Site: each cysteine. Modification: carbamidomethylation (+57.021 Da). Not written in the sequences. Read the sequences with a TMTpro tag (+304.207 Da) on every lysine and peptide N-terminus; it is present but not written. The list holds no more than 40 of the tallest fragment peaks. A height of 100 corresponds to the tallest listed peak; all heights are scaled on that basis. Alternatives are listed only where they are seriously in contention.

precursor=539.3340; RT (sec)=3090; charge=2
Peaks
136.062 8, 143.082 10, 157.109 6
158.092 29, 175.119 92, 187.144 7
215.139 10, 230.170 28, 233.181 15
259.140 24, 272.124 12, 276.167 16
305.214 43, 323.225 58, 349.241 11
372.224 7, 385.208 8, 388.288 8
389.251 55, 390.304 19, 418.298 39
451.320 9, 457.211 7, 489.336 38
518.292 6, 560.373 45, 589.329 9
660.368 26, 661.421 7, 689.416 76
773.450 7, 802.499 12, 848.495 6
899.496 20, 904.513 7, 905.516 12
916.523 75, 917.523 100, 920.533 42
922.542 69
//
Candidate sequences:
1. LAAEITR [99%]
PTMs: only the fixed ones
Theoretical neutral mass: 1076.6514 Da
Precursor error: +1.9 ppm
Matched intensity: 55%
Bond coverage: 6 of 6
Protein: Myosin phosphatase Rho-interacting protein (Mprip, P97434)
Residues whose order the peaks leave open: none
Assigned peaks:
* 175.12 = y1
* 276.17 = y2
* 389.25 = y3
* 518.29 = y4
* 589.33 = y5
* 660.37 = y6
* 418.30 = b1
* 489.34 = b2
* 560.37 = b3
* 689.42 = b4
* 802.50 = b5
* 157.11 = y1-18
* 158.09 = y1-17
* 259.14 = y2-17
* 372.22 = y3-17
* 390.30 = a1
* 661.42 = a4
* 143.08 = int AA
* 187.14 = int IT-28
* 215.14 = int IT
* 272.12 = int AAE
* 385.21 = int AAEI
* 305.21 = whole tag

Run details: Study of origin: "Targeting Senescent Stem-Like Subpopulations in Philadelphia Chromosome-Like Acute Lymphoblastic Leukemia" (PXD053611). Material from Mus musculus was analysed. Digestion protease: trypsin. Note that the data were acquired on Q Exactive HF with HCD fragmentation.